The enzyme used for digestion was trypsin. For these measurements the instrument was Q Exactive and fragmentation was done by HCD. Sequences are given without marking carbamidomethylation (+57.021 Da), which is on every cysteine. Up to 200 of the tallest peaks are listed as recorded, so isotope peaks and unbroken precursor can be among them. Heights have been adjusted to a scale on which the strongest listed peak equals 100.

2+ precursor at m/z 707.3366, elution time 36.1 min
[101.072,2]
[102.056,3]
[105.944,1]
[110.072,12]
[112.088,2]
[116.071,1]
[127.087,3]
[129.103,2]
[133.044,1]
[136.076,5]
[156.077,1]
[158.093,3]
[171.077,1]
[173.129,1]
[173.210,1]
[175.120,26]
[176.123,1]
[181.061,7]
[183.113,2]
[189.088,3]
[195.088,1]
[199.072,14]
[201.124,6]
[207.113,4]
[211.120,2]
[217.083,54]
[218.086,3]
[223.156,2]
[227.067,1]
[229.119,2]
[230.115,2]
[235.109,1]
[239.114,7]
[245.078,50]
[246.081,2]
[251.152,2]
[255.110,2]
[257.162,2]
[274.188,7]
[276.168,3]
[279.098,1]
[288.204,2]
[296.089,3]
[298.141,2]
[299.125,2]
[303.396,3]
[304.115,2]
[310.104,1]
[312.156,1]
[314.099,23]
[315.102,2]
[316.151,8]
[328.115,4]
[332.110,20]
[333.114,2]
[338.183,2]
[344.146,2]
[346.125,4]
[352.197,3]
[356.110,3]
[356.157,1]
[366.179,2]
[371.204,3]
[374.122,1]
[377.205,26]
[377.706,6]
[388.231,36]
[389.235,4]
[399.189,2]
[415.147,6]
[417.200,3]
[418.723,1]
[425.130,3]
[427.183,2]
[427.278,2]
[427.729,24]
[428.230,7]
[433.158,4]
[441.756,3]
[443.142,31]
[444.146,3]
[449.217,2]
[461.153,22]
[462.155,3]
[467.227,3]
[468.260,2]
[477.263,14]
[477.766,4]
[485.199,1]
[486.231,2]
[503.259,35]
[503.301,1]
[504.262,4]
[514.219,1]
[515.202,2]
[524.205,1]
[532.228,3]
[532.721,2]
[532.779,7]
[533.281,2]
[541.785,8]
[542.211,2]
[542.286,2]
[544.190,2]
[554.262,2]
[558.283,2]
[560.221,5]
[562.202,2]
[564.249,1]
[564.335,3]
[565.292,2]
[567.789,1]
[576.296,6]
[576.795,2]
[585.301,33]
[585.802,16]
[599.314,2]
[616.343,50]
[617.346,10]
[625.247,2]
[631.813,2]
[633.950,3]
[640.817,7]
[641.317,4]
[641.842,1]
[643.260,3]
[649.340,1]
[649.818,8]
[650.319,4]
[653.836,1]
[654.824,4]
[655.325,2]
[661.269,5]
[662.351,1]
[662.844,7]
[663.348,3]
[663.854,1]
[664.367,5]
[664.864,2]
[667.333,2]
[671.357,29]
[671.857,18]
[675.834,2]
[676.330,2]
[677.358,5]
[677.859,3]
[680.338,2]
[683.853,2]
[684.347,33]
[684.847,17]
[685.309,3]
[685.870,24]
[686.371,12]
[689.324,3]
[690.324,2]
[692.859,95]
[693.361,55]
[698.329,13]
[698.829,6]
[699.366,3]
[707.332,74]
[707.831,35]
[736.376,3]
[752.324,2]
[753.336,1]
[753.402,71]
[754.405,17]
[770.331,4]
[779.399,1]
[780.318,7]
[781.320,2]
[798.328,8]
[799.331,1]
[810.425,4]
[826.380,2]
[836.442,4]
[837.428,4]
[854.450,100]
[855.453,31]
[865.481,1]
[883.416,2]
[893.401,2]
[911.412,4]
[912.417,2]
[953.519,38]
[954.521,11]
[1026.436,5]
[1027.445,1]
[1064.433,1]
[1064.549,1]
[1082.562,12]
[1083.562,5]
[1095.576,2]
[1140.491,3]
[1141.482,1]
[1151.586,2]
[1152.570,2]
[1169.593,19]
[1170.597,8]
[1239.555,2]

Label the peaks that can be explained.
102.06 is Imm-E, 110.07 is Imm-H, 112.09 is Imm-R-NH3, 158.09 is y1-NH3, 173.13 is internal VT-CO, 175.12 is y1, 176.12 is y1+i, 183.11 is internal VT-H2O, 201.12 is internal VT, 211.12 is internal TH-CO, 217.08 is a2, 218.09 is a2+i, 223.16 is internal HI-CO, 227.07 is b2-H2O, 229.12 is internal EV, 239.11 is internal TH, 245.08 is b2, 246.08 is b2+i, 251.15 is internal HI, 257.16 is y2-NH3, 274.19 is y2, 298.14 is internal SEV-H2O, 304.12 is a3, 314.10 is b3-H2O, 315.10 is b3-H2O+i, 316.15 is internal SEV, 328.12 is internal ESE-H2O, 332.11 is b3, 333.11 is b3+i, 338.18 is internal VTH, 346.13 is internal ESE, 352.20 is internal THI, 366.18 is internal HID, 371.20 is y3-NH3, 377.21 is y6²⁺, 377.71 is y6²⁺+i, 388.23 is y3, 389.24 is y3+i, 417.20 is internal SEVT, 418.72 is y7-H2O²⁺, 427.73 is y7²⁺, 428.23 is y7²⁺+i, 433.16 is a4, 443.14 is b4-H2O, 444.15 is b4-H2O+i, 461.15 is b4, 462.16 is b4+i, 467.23 is internal EVTH, 468.26 is y8-H2O²⁺, 477.26 is y8²⁺, 477.77 is y8²⁺+i, 486.23 is y4-NH3, 503.26 is y4, 504.26 is y4+i, 532.23 is a5, 532.78 is y9-H2O²⁺, 533.28 is y9-H2O²⁺+i, 541.79 is y9²⁺, 542.21 is b5-H2O, 542.29 is y9²⁺+i, 560.22 is b5, 576.30 is y10-H2O²⁺, 576.80 is y10-H2O²⁺+i, 585.30 is y10²⁺, 585.80 is y10²⁺+i, 599.31 is y5-NH3, 616.34 is y5, 617.35 is y5+i, 640.82 is y11-H2O²⁺, 641.32 is y11-H2O²⁺+i, 643.26 is b6-H2O, 649.82 is y11²⁺, 650.32 is y11²⁺+i, 661.27 is b6, 698.33 is p-H2O²⁺, 698.83 is p-H2O²⁺+i, 707.33 is p²⁺, 707.83 is p²⁺+i, 736.38 is y6-NH3, 753.40 is y6, 754.41 is y6+i, 770.33 is a7, 780.32 is b7-H2O, 781.32 is b7-H2O+i, 798.33 is b7, 799.33 is b7+i, 836.44 is y7-H2O, 837.43 is y7-NH3, 854.45 is y7, 855.45 is y7+i, 883.42 is a8, 893.40 is b8-H2O, 911.41 is b8, 912.42 is b8+i, 953.52 is y8, 954.52 is y8+i, 1026.44 is b9, 1027.45 is b9+i, 1064.55 is y9-H2O, 1082.56 is y9, 1083.56 is y9+i, 1140.49 is b10, 1151.59 is y10-H2O, 1152.57 is y10-NH3, 1169.59 is y10, 1170.60 is y10+i, 1239.56 is b11

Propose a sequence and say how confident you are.
  DESEVTHIDNVR, confident

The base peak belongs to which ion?
The peak at m/z 854.450 is the ion y7, which here means the last 7 residues (THIDNVR), charge 1+.